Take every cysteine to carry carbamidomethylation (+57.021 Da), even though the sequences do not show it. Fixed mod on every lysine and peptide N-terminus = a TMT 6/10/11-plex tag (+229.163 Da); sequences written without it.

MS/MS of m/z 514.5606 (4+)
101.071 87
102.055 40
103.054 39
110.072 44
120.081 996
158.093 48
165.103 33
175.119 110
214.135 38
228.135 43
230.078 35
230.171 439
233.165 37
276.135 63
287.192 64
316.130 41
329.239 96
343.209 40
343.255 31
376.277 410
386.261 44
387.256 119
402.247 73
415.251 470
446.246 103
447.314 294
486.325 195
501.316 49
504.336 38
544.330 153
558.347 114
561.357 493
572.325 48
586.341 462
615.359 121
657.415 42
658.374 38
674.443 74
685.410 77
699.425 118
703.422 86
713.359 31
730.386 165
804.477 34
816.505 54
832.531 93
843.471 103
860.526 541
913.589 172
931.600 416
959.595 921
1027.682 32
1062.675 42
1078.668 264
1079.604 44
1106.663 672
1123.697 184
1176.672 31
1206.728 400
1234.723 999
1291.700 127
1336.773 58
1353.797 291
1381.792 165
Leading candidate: TDGKVFQFLNAK
Assignment confidence: 0.99
Runners-up: n/a
Mods: only the fixed ones | Formula: C87[13C]12H158N19[15N]3O24 | Mass error: -0.0 ppm | Explained intensity: 68% | Bond coverage: 9 of 11 | Organism: Homo sapiens
Fragment annotation: 101.071 is imm. Q, 120.081 is imm. F, 228.135 is int(LN), 230.171 is cleaved tag, 276.135 is int(FQ), 376.277 is y1, 446.246 is b2, 447.314 is y2, 544.330 is y3-NH3, 561.357 is y3, 657.415 is y4-NH3, 674.443 is y4, 804.477 is y5-NH3, 832.531 is a4, 860.526 is b4, 931.600 is a5, 959.595 is b5, 1078.668 is a6, 1079.604 is y7-NH3, 1106.663 is b6, 1206.728 is a7, 1234.723 is b7, 1353.797 is a8, 1381.792 is b8

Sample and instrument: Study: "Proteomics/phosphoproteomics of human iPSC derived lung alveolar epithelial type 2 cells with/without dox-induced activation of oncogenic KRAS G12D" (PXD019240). organism=Homo sapiens. The sample: strain: iPSC line with NKX2-1 GFP and SFTPC tdTomato reporters; material: iPSC-derived alveolar epithelial type 2 cells; genotype: doxycycline-inducible KRAS G12D in AAVS1; extract: whole proteome; tmt mix: doxycycline vs vehicle. Proteolysis: trypsin. The spectra were recorded on Q Exactive HF-X. The software merged each recognised isotope cluster into one peak at charge 1.